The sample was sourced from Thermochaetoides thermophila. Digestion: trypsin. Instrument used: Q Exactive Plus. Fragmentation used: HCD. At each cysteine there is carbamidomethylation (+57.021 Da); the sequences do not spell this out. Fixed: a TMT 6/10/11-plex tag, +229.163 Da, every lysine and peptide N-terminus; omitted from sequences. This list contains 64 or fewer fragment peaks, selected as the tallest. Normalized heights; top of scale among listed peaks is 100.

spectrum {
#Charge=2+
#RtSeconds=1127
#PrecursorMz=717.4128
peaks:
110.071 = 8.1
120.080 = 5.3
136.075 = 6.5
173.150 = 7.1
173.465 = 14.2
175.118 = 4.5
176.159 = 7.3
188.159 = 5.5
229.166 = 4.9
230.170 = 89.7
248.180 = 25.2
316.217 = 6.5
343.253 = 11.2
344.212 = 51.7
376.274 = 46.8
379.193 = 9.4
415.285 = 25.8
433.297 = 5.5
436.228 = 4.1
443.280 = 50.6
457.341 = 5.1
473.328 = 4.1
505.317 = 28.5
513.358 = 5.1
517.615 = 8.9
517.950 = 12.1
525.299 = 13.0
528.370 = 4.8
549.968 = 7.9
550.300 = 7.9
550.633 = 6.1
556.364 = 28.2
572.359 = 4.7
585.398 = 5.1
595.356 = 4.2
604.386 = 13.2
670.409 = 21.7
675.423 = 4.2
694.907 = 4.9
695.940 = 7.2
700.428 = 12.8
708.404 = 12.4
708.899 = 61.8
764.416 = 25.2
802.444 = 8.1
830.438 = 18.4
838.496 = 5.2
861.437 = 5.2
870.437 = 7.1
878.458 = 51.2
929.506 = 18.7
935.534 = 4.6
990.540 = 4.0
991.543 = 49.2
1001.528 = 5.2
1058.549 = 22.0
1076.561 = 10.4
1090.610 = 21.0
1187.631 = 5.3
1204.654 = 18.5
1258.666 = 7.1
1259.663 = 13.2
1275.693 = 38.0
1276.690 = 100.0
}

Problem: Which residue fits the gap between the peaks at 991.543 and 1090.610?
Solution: Measured gap 99.067 versus residue mass 99.068: a match to valine (V).

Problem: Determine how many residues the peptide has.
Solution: Residue count: 8.

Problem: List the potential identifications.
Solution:
  NVLNCVEK 99%

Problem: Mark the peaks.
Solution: 376.274 = y1, 505.317 = y2, 604.386 = y3, 764.416 = y4, 878.458 = y5, 991.543 = y6, 1090.610 = y7, 344.212 = b1, 443.280 = b2, 556.364 = b3, 670.409 = b4, 830.438 = b5, 929.506 = b6, 1058.549 = b7, 861.437 = y5-NH3, 316.217 = a1, 415.285 = a2, 528.370 = a3, 802.444 = a5, 708.404 = prec-H2O++, 708.899 = prec-NH3++, 230.170 = intact tag

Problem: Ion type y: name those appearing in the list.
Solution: y1, y2, y3, y4, y5, y6 and y7.

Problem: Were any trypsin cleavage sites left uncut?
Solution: Zero.